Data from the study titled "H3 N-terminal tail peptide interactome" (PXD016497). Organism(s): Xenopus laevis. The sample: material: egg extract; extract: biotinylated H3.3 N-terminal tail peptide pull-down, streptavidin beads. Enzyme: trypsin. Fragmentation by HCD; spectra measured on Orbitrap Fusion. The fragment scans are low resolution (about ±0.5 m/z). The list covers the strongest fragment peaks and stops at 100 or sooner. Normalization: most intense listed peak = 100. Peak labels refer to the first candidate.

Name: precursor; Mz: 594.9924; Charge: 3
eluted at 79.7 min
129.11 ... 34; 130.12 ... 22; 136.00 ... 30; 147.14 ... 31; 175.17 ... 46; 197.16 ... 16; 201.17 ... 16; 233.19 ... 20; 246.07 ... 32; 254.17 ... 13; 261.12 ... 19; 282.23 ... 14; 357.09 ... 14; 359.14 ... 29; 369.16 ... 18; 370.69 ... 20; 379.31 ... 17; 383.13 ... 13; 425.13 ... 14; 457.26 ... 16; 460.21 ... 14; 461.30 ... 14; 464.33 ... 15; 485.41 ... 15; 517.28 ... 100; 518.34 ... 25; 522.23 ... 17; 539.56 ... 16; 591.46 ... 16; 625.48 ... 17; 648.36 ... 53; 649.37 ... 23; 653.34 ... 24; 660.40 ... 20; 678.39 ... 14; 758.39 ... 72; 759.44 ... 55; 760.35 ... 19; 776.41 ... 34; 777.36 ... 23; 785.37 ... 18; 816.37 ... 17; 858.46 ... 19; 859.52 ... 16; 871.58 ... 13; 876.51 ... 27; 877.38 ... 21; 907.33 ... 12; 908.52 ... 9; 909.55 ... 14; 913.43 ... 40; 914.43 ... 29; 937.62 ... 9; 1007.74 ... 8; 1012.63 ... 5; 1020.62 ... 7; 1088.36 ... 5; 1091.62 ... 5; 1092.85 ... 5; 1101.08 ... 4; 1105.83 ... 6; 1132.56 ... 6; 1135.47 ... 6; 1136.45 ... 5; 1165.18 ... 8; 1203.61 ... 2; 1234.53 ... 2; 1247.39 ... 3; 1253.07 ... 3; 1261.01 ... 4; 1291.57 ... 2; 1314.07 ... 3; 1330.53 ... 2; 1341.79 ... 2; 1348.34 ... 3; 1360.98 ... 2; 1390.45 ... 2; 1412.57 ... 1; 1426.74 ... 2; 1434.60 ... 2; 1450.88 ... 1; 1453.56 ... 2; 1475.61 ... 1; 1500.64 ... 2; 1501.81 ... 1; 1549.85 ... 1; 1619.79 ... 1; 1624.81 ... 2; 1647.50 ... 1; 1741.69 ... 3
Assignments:
175.17,y1
246.07,y2
359.14,y3
460.21,y4
517.28,y5
648.36,y6
776.41,y7
907.33,y8
197.16,b2
591.46,b6
678.39,b7
876.51,b9
1135.47,b11
758.39,y7-18
660.40,b7-18
858.46,b9-18
282.23,a3
379.31,a4 or b8-18^2
653.34,y12^2 or b13-18^2
785.37,y15-17^2 or y15-18^2
518.34,y5 13C
649.37,y6 13C
908.52,y8 13C
1136.45,b11 13C
Match: VPLPALSPTMQMGTIAR (99%)
Mods: none; Calculated mass: 1781.9532 Da; Explained intensity: 47%; Bond coverage: 11 of 16; Order taken from the database: V1-P2, L3-L6, P8-T9